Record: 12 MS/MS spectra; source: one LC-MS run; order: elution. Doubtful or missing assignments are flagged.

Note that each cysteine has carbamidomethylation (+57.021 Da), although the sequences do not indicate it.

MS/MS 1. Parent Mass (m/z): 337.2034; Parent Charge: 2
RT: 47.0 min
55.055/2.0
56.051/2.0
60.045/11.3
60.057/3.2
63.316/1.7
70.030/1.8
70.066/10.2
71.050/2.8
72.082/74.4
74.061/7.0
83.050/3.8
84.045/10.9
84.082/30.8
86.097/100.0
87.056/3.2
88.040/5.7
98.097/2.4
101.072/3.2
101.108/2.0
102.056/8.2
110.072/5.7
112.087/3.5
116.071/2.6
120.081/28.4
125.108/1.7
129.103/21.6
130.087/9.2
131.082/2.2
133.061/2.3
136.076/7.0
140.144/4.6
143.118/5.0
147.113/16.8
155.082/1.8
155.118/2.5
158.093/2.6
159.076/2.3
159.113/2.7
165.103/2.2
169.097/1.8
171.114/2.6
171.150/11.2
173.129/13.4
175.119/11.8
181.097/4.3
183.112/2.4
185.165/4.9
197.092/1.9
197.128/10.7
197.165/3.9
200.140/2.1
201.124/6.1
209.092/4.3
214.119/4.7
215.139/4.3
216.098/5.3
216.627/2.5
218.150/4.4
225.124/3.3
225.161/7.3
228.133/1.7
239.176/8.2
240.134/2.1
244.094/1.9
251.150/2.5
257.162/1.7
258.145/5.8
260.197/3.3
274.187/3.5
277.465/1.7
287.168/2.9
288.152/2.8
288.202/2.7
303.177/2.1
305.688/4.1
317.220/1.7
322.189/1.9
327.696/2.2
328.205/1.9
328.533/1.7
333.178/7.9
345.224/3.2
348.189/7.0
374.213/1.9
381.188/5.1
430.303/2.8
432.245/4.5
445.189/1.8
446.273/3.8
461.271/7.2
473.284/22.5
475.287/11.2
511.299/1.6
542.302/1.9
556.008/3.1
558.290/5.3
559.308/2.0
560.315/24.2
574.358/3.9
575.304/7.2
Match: LSGAAVR
Reliability: 0.98
Ion assignments:
60.045 → Imm-S
72.082 → Imm-V
86.097 → Imm-L/I
112.087 → Imm-R-NH3
158.093 → y1-NH3
173.129 → a2
175.119 → y1
183.112 → b2-H2O
201.124 → b2
216.098 → int SGA
240.134 → b3-H2O
257.162 → y2-NH3
258.145 → b3
274.187 → y2
345.224 → y3
473.284 → y5
542.302 → y6-H2O
560.315 → y6

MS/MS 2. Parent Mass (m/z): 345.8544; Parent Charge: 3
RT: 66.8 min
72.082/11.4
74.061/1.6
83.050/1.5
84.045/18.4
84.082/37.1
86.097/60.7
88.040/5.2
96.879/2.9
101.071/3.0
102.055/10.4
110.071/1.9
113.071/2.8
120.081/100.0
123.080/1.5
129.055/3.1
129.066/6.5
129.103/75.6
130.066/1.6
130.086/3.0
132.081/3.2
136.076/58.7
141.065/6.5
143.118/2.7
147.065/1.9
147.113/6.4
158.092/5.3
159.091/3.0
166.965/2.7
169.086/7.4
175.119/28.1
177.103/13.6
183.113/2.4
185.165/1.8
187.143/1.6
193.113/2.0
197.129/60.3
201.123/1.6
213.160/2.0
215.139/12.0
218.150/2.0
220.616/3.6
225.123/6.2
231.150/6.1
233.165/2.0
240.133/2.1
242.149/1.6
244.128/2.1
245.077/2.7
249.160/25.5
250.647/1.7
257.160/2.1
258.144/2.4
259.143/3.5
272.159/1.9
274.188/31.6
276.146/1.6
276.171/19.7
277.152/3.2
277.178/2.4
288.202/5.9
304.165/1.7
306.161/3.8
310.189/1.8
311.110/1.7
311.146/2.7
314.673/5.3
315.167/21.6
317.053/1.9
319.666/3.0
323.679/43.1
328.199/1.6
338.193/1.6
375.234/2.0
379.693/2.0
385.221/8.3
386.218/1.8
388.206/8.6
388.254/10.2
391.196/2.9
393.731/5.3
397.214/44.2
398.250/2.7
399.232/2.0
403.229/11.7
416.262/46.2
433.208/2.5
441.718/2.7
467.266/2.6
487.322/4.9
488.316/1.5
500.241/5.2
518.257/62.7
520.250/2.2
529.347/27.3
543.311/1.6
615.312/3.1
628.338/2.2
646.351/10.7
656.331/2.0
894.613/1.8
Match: ELFKDEVR
Reliability: 0.99
Ion assignments:
72.082 → Imm-V
84.045 → Imm-E-H2O
84.082 → Imm-K-NH3
86.097 → Imm-L/I
88.040 → Imm-D
102.055 → a1
120.081 → Imm-F
158.092 → y1-NH3
175.119 → y1
193.113 → y3-H2O^2+
215.139 → a2
225.123 → b2-H2O
244.128 → int KD
245.077 → int DE
250.647 → b4-H2O^2+
257.160 → y2-NH3
274.188 → y2
276.171 → int FK
314.673 → y5-H2O^2+
315.167 → y5-NH3^2+
323.679 → y5^2+
385.221 → y3-H2O
388.206 → y6-H2O^2+
391.196 → int FKD
397.214 → y6^2+
403.229 → y3
518.257 → y4
615.312 → b5-H2O
628.338 → y5-H2O
646.351 → y5

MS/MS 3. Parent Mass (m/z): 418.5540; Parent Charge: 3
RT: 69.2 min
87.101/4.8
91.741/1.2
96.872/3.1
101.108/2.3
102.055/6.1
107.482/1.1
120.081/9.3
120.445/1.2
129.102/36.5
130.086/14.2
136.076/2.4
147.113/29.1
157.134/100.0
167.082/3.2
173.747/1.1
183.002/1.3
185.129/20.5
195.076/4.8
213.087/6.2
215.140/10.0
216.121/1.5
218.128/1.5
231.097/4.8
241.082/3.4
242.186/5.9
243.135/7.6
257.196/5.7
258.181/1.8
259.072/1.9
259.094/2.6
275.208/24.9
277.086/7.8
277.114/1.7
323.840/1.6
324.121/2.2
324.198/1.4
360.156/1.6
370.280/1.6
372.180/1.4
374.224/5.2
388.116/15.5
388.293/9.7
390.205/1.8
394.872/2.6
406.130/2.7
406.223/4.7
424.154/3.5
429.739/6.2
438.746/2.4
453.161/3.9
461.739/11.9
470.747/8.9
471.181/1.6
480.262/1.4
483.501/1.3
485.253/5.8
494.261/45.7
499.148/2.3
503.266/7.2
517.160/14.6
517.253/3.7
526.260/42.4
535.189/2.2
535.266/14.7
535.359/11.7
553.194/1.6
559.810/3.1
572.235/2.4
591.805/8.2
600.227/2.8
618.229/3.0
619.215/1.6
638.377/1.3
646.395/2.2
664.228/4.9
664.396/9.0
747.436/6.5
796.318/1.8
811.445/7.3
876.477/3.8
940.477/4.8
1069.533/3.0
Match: ALEEM(ox)EFIKK
Reliability: 0.99
Ion assignments:
101.108 → Imm-K
102.055 → Imm-E
120.081 → Imm-F
129.102 → y1-H2O
130.086 → y1-NH3
147.113 → y1
157.134 → a2
185.129 → b2
215.140 → int LE-CO
231.097 → int EE-CO
241.082 → int EE-H2O
242.186 → int IK
243.135 → int LE
257.196 → y2-H2O
258.181 → y2-NH3
259.094 → int EE
275.208 → y2
277.086 → int EM(ox)
324.198 → y5-NH3^2+
370.280 → y3-H2O
374.224 → y6-CH4SO^2+
388.116 → int EEM(ox)-H2O
388.293 → y3
390.205 → int EFI
394.872 → y9^3+
406.130 → int EEM(ox)
406.223 → y6^2+
424.154 → int M(ox)EF
438.746 → y7-CH4SO^2+
461.739 → y7-H2O^2+
470.747 → y7^2+
503.266 → y8-CH4SO^2+
526.260 → y8-H2O^2+
535.266 → y8^2+
535.359 → y4
553.194 → int EM(ox)EF
559.810 → y9-CH4SO^2+
572.235 → b5-H2O
591.805 → y9^2+
646.395 → y5-H2O
664.396 → y5
747.436 → y6-CH4SO
811.445 → y6
940.477 → y7
1069.533 → y8

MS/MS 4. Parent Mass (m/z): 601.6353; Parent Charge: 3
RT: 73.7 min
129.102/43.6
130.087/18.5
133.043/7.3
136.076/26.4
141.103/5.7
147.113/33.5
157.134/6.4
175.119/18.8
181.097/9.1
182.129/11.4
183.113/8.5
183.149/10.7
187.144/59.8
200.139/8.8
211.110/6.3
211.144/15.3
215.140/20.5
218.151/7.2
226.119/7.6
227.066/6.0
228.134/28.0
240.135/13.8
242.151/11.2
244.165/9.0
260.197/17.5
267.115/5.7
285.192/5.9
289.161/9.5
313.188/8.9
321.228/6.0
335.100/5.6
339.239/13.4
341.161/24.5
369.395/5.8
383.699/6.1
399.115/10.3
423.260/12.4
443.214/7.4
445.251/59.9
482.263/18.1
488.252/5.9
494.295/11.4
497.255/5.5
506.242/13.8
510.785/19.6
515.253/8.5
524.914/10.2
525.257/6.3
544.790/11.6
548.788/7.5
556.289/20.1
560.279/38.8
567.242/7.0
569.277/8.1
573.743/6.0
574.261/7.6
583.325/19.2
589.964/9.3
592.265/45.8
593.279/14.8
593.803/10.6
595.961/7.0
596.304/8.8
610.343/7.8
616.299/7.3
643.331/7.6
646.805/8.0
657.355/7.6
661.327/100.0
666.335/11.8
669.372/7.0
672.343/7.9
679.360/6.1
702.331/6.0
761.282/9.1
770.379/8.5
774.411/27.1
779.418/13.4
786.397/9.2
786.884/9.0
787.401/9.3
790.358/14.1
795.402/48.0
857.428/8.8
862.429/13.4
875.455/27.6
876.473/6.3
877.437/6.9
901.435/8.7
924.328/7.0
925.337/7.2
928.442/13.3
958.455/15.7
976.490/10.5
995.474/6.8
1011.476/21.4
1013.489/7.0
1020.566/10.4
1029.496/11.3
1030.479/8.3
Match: LVHM(ox)LCSATLTDGVNR
Reliability: 0.99
Ion assignments:
133.043 → Imm-C(cam)
175.119 → y1
289.161 → y2
445.251 → y4
497.255 → b4
506.242 → b9-H2O^2+
515.253 → b9^2+
560.279 → y5
595.961 → p-NH3^3+
610.343 → b5
661.327 → y6
770.379 → b6
774.411 → y7
875.455 → y8
928.442 → b8
1011.476 → b9-H2O
1029.496 → b9

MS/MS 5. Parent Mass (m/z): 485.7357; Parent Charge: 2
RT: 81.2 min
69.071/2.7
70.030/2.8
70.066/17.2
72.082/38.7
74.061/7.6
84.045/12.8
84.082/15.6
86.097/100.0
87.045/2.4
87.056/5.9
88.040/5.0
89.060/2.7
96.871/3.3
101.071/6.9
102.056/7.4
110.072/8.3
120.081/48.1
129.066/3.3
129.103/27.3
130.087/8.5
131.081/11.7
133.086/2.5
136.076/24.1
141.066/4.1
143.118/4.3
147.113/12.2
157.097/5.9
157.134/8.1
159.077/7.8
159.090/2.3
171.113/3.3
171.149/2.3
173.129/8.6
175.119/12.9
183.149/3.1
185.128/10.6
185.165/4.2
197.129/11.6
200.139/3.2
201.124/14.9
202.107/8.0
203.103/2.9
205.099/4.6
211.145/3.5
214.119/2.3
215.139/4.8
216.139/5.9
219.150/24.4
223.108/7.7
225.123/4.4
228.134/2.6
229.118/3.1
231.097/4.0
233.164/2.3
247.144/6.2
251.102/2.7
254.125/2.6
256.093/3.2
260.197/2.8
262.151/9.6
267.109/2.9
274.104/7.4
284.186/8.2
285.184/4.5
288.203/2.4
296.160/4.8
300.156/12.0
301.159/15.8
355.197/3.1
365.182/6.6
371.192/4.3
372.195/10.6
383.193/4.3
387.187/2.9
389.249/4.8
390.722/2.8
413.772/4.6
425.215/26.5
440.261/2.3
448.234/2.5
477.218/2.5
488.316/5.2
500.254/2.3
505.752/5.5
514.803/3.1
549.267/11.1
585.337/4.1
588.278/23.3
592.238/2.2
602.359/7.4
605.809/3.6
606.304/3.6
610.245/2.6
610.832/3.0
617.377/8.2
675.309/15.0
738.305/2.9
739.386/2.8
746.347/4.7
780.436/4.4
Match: (pyro)-QLASYYSR
Reliability: 0.99
Ion assignments:
84.045 → a1
86.097 → Imm-L/I
101.071 → Imm-Q
136.076 → Imm-Y
175.119 → y1
197.129 → a2
225.123 → b2
262.151 → y2
296.160 → b3
355.197 → a4
365.182 → b4-H2O
383.193 → b4
425.215 → y3
477.218 → p-NH3^2+
588.278 → y4
675.309 → y5
746.347 → y6
Probably co-isolated: EHDIDQLNVTLR/3 at m/z 484.92, with b2 267.109, y2 288.203, y3 389.249, y4 488.316, y5 602.359, b5 610.245, b6 738.305

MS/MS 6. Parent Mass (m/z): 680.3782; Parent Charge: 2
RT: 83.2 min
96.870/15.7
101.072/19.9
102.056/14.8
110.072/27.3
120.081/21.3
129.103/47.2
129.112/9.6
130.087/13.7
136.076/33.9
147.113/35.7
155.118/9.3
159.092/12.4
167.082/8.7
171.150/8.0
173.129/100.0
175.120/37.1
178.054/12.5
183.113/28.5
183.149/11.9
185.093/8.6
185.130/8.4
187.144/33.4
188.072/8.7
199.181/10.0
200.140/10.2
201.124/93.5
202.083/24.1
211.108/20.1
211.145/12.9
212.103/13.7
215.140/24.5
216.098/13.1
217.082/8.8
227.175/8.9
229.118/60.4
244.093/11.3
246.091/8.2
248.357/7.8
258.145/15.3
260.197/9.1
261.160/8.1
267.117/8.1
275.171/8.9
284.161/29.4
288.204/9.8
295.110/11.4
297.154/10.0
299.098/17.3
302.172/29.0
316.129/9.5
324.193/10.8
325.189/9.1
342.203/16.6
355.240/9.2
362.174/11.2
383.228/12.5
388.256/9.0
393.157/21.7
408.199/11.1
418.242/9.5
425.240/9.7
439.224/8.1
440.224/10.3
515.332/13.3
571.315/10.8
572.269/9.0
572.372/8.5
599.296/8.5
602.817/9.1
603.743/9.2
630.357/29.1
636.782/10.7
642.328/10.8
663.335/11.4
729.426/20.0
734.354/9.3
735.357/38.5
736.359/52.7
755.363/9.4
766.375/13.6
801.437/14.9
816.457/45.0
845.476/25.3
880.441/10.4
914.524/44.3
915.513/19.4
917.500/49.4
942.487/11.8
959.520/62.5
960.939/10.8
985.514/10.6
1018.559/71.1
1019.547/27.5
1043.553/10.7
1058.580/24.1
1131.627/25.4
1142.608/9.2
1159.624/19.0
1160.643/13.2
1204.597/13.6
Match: EVITTSVDQVIR
Reliability: 0.99
Ion assignments:
101.072 → Imm-Q
102.056 → a1
175.120 → y1
201.124 → a2
211.108 → b2-H2O
229.118 → b2
288.204 → y2
324.193 → b3-H2O
342.203 → b3
425.240 → b4-H2O
515.332 → y4
630.357 → y5
729.426 → y6
816.457 → y7
917.500 → y8
1018.559 → y9
1131.627 → y10

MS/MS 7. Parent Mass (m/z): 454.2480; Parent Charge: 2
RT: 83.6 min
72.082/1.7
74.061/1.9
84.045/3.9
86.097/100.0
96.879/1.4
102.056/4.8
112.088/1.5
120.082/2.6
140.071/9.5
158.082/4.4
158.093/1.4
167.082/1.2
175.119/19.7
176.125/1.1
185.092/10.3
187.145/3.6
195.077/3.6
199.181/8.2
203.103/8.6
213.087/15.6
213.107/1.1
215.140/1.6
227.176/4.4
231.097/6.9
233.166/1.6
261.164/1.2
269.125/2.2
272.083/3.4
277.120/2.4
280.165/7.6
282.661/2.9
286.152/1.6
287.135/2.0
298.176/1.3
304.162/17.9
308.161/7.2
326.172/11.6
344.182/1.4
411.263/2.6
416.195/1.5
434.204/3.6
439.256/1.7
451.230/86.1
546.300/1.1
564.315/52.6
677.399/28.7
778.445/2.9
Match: ETLLFER
Reliability: 0.99
Ion assignments:
74.061 → Imm-T
84.045 → Imm-E-H2O
86.097 → Imm-L/I
102.056 → a1
112.088 → Imm-R-NH3
120.082 → Imm-F
158.093 → y1-NH3
175.119 → y1
187.145 → int TL-CO
199.181 → int LL-CO
203.103 → a2
213.087 → b2-H2O
215.140 → int TL
227.176 → int LL
231.097 → b2
277.120 → int FE
282.661 → y4^2+
286.152 → y2-H2O
287.135 → y2-NH3
304.162 → y2
326.172 → b3-H2O
344.182 → b3
434.204 → y3-NH3
439.256 → b4-H2O
451.230 → y3
546.300 → y4-H2O
564.315 → y4
677.399 → y5
778.445 → y6

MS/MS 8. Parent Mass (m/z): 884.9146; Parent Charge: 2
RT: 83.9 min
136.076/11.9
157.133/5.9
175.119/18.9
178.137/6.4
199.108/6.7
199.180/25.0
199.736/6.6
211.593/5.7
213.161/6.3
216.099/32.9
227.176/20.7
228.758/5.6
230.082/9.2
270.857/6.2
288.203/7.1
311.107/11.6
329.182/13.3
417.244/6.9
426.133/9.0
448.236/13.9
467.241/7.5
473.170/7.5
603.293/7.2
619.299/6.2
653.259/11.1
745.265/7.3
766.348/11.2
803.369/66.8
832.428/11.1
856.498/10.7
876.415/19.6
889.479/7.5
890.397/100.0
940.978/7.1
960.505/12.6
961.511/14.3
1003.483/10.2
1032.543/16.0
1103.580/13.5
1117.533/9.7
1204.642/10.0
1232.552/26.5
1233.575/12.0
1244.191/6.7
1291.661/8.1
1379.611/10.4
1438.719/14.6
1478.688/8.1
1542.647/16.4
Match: LIYM(ox)DNISPEECIR
Reliability: 0.99
Ion assignments:
136.076 → Imm-Y
175.119 → y1
199.180 → a2
227.176 → b2
288.203 → y2
311.107 → int YM(ox)
426.133 → int YM(ox)D
448.236 → y3
766.348 → b6
803.369 → y6
876.415 → p-NH3^2+
890.397 → y7
1003.483 → y8
1117.533 → y9
1232.552 → y10
1379.611 → y11
1542.647 → y12

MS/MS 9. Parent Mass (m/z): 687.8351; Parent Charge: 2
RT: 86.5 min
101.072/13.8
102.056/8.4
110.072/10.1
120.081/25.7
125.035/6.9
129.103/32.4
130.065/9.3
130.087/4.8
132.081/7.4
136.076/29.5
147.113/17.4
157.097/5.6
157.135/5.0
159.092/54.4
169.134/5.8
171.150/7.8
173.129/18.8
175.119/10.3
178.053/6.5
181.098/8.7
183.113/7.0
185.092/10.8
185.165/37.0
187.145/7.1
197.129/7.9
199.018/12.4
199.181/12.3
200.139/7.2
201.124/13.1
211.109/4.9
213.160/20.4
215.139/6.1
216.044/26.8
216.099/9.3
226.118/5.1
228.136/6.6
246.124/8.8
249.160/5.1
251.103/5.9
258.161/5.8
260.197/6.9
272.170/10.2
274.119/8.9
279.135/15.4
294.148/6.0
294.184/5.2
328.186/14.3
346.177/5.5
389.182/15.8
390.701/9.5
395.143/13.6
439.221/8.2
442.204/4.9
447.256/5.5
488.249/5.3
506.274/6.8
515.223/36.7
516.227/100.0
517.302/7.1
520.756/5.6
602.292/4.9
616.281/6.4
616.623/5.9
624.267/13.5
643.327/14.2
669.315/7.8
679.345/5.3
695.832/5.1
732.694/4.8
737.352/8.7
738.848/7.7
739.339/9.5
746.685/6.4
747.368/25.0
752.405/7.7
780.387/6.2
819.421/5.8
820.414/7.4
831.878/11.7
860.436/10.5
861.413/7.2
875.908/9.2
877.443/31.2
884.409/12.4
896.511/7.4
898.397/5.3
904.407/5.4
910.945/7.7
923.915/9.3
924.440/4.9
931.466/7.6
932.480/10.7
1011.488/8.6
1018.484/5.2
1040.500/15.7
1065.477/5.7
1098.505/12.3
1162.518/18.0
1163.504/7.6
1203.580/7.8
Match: LVDYFISNEM(ox)K
Reliability: 0.99
Ion assignments:
102.056 → Imm-E
120.081 → Imm-F
129.103 → y1-H2O
130.087 → y1-NH3
136.076 → Imm-Y
147.113 → y1
185.165 → a2
213.160 → b2
294.148 → y2
328.186 → b3
624.267 → y5
737.352 → y6
820.414 → b7-H2O
884.409 → y7
1098.505 → y9-CH4SO
1162.518 → y9
Probably co-isolated: GCPSWSWYYPHHYAPR/3 at m/z 688.64, with y1 175.119, y2 272.170, y4 506.274, y5 643.327, y6 780.387, y7 877.443, y8 1040.500

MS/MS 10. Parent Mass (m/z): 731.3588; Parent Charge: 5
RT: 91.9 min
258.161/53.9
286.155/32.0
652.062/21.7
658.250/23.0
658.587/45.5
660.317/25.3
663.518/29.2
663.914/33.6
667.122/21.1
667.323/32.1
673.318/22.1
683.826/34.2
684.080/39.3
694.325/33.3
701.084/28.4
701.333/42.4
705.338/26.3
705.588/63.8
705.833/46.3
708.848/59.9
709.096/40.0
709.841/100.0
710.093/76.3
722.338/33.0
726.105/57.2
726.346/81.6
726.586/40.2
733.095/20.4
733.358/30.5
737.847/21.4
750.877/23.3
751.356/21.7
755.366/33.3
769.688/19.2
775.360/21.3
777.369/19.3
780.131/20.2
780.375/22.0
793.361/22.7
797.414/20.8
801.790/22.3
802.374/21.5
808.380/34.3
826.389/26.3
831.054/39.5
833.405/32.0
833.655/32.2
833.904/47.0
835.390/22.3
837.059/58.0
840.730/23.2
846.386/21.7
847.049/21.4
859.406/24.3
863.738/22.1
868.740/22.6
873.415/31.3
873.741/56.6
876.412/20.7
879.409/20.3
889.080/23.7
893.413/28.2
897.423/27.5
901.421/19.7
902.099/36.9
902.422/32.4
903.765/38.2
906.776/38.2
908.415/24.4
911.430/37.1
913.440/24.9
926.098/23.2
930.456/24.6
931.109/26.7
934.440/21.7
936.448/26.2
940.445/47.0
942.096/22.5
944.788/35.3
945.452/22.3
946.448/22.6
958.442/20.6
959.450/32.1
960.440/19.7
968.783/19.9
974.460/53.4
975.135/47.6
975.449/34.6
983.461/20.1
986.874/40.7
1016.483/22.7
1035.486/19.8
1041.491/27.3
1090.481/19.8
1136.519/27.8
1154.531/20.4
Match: not identified

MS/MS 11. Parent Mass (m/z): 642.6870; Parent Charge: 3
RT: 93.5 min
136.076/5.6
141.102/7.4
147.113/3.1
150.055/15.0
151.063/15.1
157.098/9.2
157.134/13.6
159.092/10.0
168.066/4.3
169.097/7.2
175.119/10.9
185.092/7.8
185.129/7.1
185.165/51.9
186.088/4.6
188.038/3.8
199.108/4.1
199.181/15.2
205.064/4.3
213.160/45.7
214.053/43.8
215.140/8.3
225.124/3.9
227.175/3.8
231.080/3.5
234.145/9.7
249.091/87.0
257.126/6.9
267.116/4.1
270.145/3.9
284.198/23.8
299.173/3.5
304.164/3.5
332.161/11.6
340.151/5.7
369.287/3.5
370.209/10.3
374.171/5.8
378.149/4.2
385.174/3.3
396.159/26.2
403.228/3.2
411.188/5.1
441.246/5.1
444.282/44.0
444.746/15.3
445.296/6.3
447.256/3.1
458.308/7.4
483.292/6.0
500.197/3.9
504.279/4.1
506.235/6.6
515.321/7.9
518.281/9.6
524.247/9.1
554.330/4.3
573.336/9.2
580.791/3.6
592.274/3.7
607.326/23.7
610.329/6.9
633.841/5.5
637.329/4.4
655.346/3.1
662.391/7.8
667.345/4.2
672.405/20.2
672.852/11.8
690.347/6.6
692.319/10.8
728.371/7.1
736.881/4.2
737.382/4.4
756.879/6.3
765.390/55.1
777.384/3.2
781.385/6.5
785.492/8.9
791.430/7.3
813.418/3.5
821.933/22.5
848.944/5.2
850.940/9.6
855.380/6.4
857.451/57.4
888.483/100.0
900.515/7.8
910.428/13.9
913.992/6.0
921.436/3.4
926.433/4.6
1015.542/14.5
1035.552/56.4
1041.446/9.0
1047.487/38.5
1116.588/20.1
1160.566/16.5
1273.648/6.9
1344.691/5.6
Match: VLAIGQALIHENYTVER
Reliability: 0.99
Ion assignments:
136.076 → Imm-Y
175.119 → y1
185.165 → a2
213.160 → b2
257.126 → int GQA
284.198 → b3
299.173 → int IGQ
304.164 → y2
370.209 → int AIGQ
403.228 → y3
504.279 → y4
524.247 → y8^2+
573.336 → b11^2+
580.791 → y9^2+
637.329 → y10^2+
667.345 → y5
672.852 → y11^2+
728.371 → y12-NH3^2+
736.881 → y12^2+
737.382 → y12^2+ isotope
756.879 → y13-NH3^2+
765.390 → y13^2+
781.385 → y6
813.418 → y14-NH3^2+
821.933 → y14^2+
848.944 → y15-NH3^2+
857.451 → y15^2+
910.428 → y7
913.992 → y16^2+
1047.487 → y8
1160.566 → y9
1273.648 → y10
1344.691 → y11

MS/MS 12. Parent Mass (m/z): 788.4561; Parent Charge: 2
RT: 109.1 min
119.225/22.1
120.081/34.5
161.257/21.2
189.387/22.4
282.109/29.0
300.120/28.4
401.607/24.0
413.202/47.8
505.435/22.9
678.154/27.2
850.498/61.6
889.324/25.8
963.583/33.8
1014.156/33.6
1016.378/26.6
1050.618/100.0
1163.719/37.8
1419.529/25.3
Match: DSPLLSIVTTAALFK
Reliability: 0.90
Ion assignments:
120.081 → Imm-F
282.109 → b3-H2O
300.120 → b3
413.202 → b4
850.498 → y8
963.583 → y9
1050.618 → y10
1163.719 → y11

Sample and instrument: The sample was taken from Saccharomyces cerevisiae. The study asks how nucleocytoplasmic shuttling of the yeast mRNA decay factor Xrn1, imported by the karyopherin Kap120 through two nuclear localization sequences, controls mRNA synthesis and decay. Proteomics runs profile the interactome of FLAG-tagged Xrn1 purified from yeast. Sample conditions: treatment: anti-FLAG pull-down (bait Xrn1-FLAG); extract: SDS-PAGE in-gel tryptic digest. Proteins were cut into peptides with trypsin. MS/MS on Q Exactive, fragmentation by HCD.